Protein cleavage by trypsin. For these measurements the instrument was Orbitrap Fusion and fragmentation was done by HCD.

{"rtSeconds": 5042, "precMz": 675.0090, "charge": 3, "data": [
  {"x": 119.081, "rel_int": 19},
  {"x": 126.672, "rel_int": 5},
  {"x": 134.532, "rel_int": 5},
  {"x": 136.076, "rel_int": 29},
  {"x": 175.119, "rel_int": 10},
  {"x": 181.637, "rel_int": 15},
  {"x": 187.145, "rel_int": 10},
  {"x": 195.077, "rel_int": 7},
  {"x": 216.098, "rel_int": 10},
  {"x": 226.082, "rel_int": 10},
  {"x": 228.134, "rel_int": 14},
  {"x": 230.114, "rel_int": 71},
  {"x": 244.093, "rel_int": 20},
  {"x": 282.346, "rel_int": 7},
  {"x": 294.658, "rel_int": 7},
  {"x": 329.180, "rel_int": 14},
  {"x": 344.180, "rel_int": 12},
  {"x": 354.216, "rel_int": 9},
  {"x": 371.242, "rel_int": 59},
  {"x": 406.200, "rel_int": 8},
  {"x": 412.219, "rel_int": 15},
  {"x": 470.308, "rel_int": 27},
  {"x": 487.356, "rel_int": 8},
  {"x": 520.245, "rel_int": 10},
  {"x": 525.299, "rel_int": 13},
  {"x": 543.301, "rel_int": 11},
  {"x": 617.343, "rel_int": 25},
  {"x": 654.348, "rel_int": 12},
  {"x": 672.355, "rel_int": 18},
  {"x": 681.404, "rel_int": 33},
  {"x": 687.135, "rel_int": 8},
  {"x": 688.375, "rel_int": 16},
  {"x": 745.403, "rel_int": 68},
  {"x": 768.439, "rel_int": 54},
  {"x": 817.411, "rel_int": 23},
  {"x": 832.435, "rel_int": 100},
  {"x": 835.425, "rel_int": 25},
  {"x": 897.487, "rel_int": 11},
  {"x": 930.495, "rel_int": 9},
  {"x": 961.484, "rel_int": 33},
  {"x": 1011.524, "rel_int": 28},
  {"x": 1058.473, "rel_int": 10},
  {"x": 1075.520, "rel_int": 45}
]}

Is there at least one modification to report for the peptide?
Yes, the following: oxidation on M14.

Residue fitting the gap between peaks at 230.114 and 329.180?
Gap of 99.066 observed, consistent with residue mass 99.068 for valine (V).

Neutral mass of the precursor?
2022.005 Da, the result of (m/z minus 1.00728) times 3.

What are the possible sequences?
TQVTIEYINESGAM[+15.9949]VPVR - 99%

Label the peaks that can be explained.
175.119  y1
371.242  y3
470.308  y4
617.343  y5
688.375  y6
745.403  y7
832.435  y8
961.484  y9
1075.520  y10
230.114  b2
329.180  b3
672.355  b6
835.425  b7
354.216  y3-NH3
681.404  y7-CH4SO
768.439  y8-CH4SO
1011.524  y10-CH4SO
412.219  b4-H2O
525.299  b5-H2O
654.348  b6-H2O
817.411  b7-H2O
930.495  b8-H2O
216.098  int. SGA
226.082  int. NE-H2O
228.134  int. QV
244.093  int. NE
344.180  int. TIE
406.200  int. IEY
136.076  Y immonium

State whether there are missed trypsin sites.
Missed sites: 0.

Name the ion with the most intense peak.
That peak, m/z 832.435, is y8: the last 8 residues (SGAMVPVR), charge 1+.

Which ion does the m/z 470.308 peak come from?
The peak at m/z 470.308 is assigned to y4, which represents the last 4 residues (VPVR), charge 1+.